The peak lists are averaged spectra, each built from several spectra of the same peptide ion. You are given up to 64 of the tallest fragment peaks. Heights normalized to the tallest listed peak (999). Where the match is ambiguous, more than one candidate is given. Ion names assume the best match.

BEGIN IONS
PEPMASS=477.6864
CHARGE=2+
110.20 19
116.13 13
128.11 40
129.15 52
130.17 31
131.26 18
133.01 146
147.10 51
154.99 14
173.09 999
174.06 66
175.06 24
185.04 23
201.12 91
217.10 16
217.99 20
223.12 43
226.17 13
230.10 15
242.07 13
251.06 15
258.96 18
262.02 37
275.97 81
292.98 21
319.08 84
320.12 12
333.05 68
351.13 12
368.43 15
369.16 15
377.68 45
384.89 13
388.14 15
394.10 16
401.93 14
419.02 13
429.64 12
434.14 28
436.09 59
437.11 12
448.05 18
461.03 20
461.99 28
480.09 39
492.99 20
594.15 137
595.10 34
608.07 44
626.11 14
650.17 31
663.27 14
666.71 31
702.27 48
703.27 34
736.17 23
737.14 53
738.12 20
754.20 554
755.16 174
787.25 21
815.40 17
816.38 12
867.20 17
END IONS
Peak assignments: {"a(2)+": 173.09, "y(6)+": 754.20, "y(6)+ isotope": 755.16, "y(5)+": 594.15, "b(2)+": 201.12, "y(3)+": 319.08, "a(3)+": 333.05, "y(6)-NH3+": 737.14, "y(1)-H2O+": 129.15, "y(1)+": 147.10, "y(6)++": 377.68, "y(2)+": 262.02, "y(5)+ isotope": 595.10, "y(7)++": 434.14, "y(6)-H2O+": 736.17, "y(6)-NH3+ isotope": 738.12}
Assignment: SLC(cam)DC(cam)GDK
Estimated confidence: 0.99
Share of listed intensity explained: 66%
Bond coverage: 6 of 7
Source protein: Phosphoenolpyruvate carboxylase 1 (PEP1, P04711)
Organism: Zea mays
Order taken from the database: D4-C5

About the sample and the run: organism=Zea mays. The method of fragmentation was HCD. Fragments were measured at unit resolution, so match them within 0.5 m/z.